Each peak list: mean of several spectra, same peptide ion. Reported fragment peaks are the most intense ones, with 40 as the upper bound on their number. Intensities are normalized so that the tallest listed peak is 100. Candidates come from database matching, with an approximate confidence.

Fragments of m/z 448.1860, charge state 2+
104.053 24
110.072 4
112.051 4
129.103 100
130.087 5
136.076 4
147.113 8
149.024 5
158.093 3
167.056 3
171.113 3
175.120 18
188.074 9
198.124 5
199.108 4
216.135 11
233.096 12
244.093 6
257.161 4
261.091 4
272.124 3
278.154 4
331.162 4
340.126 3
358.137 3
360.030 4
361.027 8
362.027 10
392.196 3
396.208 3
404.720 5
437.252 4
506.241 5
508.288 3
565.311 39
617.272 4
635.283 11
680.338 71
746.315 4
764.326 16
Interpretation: MEENNMK
P(correct): 99%
Mods: none | Formula: C34H58N10O14S2 | Monoisotopic mass: 894.3575 Da | Explained intensity: 47% | Order taken from the database: none
Peak annotations: [(147.113, "y1"), (278.154, "y2"), (392.196, "y3"), (506.241, "y4"), (635.283, "y5"), (764.326, "y6"), (261.091, "b2"), (129.103, "y1-H2O"), (130.087, "y1-NH3"), (617.272, "y5-H2O"), (746.315, "y6-H2O"), (233.096, "a2"), (340.126, "int. ENN-H2O"), (358.137, "int. ENN"), (104.053, "immonium M")]

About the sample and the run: Organism(s): Escherichia coli. Fragmentation | HCD.